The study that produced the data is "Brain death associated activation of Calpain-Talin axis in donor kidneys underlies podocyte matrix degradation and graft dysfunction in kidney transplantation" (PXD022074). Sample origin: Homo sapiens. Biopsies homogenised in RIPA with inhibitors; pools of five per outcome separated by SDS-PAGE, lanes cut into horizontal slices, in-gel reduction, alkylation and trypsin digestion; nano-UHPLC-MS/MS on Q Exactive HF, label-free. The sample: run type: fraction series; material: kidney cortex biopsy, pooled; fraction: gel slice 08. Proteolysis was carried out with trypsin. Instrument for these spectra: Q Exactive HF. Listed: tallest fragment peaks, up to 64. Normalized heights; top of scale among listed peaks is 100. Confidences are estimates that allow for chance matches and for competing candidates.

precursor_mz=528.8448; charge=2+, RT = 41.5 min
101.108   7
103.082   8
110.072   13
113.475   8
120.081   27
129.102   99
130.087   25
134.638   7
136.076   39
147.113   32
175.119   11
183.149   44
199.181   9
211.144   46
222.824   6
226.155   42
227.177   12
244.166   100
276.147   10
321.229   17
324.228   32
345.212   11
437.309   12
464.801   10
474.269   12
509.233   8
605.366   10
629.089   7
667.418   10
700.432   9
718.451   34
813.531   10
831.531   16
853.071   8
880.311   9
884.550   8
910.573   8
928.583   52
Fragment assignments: 101.108 a1+; 120.081 immonium F; 129.102 y1-H2O+; 130.087 y1-NH3+; 147.113 y1+; 183.149 internal-PL-CO; 199.181 internal-LI-CO; 211.144 internal-PL; 226.155 b2+; 227.177 internal-LI; 244.166 y2+; 321.229 b3-H2O+; 324.228 internal-PLI; 345.212 y3+; 437.309 internal-PLII; 464.801 y8++; 474.269 y4-H2O+; 605.366 y5+; 700.432 y6-H2O+; 718.451 y6+; 813.531 b7+; 831.531 y7+; 910.573 b8+; 928.583 y8+
Proposed peptide: KPLIIFTPK
P(correct): 0.99
Also possible: n/a
Formula: C53H89N11O11; Monoisotopic mass: 1055.6743 Da; Precursor error: +0.7 ppm; Order not shown by the fragments: I5-F6